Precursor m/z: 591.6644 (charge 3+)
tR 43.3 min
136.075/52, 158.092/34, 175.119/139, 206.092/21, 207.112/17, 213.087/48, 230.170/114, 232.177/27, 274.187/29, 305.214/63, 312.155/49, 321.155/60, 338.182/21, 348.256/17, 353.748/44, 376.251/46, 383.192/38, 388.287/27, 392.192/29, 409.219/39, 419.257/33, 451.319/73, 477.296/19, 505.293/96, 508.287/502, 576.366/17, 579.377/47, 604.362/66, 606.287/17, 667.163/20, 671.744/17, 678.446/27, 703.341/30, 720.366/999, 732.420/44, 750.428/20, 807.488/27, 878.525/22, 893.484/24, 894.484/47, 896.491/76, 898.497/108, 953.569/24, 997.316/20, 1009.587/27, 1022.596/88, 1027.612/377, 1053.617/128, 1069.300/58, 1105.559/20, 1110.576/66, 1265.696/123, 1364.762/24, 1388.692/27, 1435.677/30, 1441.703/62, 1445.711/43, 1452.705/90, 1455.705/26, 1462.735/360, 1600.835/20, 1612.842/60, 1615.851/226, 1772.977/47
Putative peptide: (+304.21)-NSK(+304.21)DPDVAYR
Confidence: 99%
PTMs: a TMTpro tag on the N-terminus and a TMTpro tag on K3; Monoisotopic mass: 1771.9714 Da; Error: -0.0 ppm; Backbone bonds with an ion: 6 of 9; Protein match: Collagen alpha-1(XI) chain (Col11a1, Q61245); Organism: Mus musculus; Measured neutral mass: 1771.971 Da
Annotation:
136.08  imm(Y)
158.09  y1-NH3
175.12  y1
213.09  internal DP
305.21  intact tag
312.16  internal PDV
321.16  y2-NH3
338.18  y2
383.19  internal PDVA
392.19  y3-NH3
409.22  y3
419.26  b1
508.29  y4
606.29  y5-NH3
703.34  y6-NH3
720.37  y6
732.42  internal SK(+304.21)DP
1053.62  b4
1265.70  b6
1364.76  b7
1772.98  p

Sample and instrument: Sample source (organism): Mus musculus. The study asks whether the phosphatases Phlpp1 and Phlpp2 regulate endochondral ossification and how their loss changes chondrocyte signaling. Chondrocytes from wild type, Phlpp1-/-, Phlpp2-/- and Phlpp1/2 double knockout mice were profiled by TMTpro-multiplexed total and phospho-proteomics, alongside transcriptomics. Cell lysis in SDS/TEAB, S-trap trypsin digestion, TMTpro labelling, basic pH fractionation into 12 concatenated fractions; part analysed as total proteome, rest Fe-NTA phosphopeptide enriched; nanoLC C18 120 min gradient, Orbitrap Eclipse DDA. Experimental condition: material: chondrocytes; extract: total protein (unenriched); fraction: 03. Enzymatic digestion was performed using trypsin.